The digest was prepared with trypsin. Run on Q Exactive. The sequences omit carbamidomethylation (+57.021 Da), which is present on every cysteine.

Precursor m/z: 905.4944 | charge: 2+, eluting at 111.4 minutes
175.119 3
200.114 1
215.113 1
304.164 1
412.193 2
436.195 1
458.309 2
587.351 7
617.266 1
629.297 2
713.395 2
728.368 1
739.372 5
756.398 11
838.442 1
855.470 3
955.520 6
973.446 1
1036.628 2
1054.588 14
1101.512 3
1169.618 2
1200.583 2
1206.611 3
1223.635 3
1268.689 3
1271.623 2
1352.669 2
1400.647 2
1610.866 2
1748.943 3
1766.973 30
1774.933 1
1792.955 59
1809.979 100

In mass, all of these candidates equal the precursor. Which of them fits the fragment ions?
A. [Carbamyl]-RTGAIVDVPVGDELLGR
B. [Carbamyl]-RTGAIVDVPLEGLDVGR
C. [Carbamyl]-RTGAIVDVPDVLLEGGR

Candidate A.

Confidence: 90%
Annotated peaks: y1 175.119; b1 200.114; y2-NH3 215.113; b4-NH3 412.193; y4 458.309; y5 587.351; b7-NH3 739.372; b7 756.398; b8-NH3 838.442; b8 855.470; y9 955.520; y10 1054.588; y11 1169.618; b12-NH3 1206.611; b12 1223.635; y12 1268.689; b13 1352.669; y16 1610.866; prec 1809.979